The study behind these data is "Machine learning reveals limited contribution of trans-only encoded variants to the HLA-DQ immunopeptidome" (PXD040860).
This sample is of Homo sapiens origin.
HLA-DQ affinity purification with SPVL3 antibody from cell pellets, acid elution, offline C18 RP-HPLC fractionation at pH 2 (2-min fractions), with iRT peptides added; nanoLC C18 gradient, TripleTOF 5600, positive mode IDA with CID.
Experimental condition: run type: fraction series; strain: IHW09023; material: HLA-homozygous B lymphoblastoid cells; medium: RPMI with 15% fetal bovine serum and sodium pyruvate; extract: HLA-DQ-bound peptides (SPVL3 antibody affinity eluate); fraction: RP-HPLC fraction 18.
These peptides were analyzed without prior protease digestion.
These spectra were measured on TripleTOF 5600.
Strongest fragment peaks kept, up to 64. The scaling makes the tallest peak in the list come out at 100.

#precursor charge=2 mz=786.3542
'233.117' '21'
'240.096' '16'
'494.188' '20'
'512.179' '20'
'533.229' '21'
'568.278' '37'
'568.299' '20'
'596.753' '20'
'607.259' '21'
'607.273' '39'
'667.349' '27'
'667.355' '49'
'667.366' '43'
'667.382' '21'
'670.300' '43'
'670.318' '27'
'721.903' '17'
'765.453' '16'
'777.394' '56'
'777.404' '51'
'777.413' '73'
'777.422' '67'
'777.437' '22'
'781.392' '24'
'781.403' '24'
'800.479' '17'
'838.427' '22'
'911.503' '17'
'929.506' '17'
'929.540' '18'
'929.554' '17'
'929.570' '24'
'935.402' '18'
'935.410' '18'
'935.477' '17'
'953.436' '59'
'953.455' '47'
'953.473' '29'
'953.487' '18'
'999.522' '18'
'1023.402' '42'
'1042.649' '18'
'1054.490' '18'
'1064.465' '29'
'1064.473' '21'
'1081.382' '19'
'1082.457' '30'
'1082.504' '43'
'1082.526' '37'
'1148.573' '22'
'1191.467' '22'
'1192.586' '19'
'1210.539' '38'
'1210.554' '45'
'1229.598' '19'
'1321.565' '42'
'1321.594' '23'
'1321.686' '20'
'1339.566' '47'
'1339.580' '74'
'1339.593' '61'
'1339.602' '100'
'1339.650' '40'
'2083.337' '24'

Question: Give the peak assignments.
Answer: y2 +VD at 233.117 | b5 at 568.278 | b6 +V at 667.355 | b7 +N at 781.403 | b8 +G at 838.427 | b9 +D at 953.455 | b10 +E at 1082.504 | b11 +Q at 1210.554 | b12 +E at 1339.593 | b12^2 at 670.300 | b10-H2O at 1064.473 | b10-NH3^2 at 533.229 | b12-H2O at 1321.594 | a10 at 1054.490

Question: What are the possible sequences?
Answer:
1. HPSVFVNGDEQEVD - secure, 99%